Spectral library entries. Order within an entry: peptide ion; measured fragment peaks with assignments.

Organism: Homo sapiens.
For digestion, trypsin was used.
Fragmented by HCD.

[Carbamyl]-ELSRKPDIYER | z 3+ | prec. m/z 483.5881
mz 102.055 intensity 665 = immonium E, mz 104.053 intensity 113, mz 110.072 intensity 287, mz 129.102 intensity 375
mz 130.086 intensity 268, mz 131.118 intensity 98, mz 136.076 intensity 480 = immonium Y, mz 145.061 intensity 482 = a1
mz 147.113 intensity 519, mz 158.056 intensity 146, mz 169.134 intensity 141, mz 173.056 intensity 721 = b1
mz 175.119 intensity 420 = y1, mz 186.088 intensity 102, mz 197.128 intensity 196, mz 213.087 intensity 406
mz 215.139 intensity 148, mz 231.097 intensity 154, mz 241.082 intensity 224, mz 249.160 intensity 115
mz 251.102 intensity 465, mz 259.093 intensity 121, mz 260.197 intensity 120, mz 278.153 intensity 365
mz 312.157 intensity 106, mz 349.152 intensity 120, mz 372.237 intensity 140 = internal SRK, mz 385.255 intensity 103
mz 396.699 intensity 100 = y6(2+), mz 423.260 intensity 193, mz 426.238 intensity 148 = y10(3+), mz 433.752 intensity 145
mz 435.227 intensity 117 = b7(2+), mz 463.249 intensity 525, mz 467.224 intensity 507 = y3, mz 468.233 intensity 155
mz 469.253 intensity 299, mz 477.912 intensity 286 = p-NH3(3+), mz 485.320 intensity 99 = internal LSRK, mz 490.233 intensity 179
mz 522.313 intensity 167, mz 573.801 intensity 102 = y9-NH3(2+), mz 577.266 intensity 150, mz 580.309 intensity 721 = y4
mz 582.313 intensity 872 = y9(2+), mz 591.320 intensity 100, mz 608.340 intensity 810, mz 630.343 intensity 101 = y10-NH3(2+)
mz 638.855 intensity 1000 = y10(2+), mz 640.342 intensity 130 = b5-NH3, mz 657.373 intensity 180 = b5, mz 668.298 intensity 144
mz 685.315 intensity 147, mz 686.326 intensity 346, mz 690.351 intensity 140, mz 695.335 intensity 351 = y5
mz 696.419 intensity 174, mz 697.407 intensity 239, mz 707.410 intensity 424, mz 759.319 intensity 115
mz 769.445 intensity 206, mz 792.391 intensity 280 = y6, mz 853.406 intensity 104, mz 1058.426 intensity 102
Estimated probability: 99%